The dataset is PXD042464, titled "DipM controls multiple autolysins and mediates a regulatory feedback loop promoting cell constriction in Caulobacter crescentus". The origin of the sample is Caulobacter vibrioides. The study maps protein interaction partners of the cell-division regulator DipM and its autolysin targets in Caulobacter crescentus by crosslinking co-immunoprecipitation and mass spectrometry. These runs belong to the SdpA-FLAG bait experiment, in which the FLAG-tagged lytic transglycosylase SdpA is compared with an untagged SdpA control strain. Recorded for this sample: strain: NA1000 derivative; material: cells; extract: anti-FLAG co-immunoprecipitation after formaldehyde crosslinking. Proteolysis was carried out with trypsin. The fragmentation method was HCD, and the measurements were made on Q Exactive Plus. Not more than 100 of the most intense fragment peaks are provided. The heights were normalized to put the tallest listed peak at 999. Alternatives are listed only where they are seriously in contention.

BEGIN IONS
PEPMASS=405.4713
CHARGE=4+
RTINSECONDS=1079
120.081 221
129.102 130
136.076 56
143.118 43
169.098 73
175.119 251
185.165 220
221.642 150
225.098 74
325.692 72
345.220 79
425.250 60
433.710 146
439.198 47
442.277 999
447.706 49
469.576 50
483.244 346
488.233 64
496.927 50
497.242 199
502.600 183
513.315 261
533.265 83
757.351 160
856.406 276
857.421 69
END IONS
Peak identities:
169.098 → int(AP)
175.119 → y1
185.165 → a2
221.642 → y4 2+
325.692 → y6 2+
425.250 → y4-NH3
442.277 → y4
469.576 → y12 3+
502.600 → y13 3+
513.315 → y5
Matches:
#1 IVDRELQDHAPAVR, high, 99%
Modified residues: none; Formula: C69H115N23O22; Matched intensity: 53%; Backbone bonds with an ion: 6 of 13; Neutral mass: 1617.856 Da